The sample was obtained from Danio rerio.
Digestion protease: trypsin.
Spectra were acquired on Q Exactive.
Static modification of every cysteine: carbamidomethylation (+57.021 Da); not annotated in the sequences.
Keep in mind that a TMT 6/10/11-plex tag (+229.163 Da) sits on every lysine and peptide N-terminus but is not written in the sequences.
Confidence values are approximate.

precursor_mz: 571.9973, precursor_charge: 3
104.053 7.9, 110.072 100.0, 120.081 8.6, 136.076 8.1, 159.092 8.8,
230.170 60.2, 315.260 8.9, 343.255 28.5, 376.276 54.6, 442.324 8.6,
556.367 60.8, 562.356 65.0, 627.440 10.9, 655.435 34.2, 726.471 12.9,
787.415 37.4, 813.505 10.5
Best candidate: IVNVASAMHWK
Estimated confidence: confident, 99%
Mods: only the fixed ones; Monoisotopic mass: 1712.9802 Da; Error: -5.9 ppm; Cleavages seen: 8 of 10; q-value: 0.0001; Protein match: Uncharacterized protein LOC393348 (zgc:64106, A0A8M1PEE4); Position in protein: 175-185; Order taken from the database: A7-H9
Matched peaks: 104.053 imm M; 110.072 imm H; 159.092 imm W; 230.170 tag ion; 315.260 a1; 343.255 b1; 376.276 y1; 442.324 b2; 556.367 b3; 562.356 y2; 627.440 a4; 655.435 b4; 726.471 b5; 813.505 b6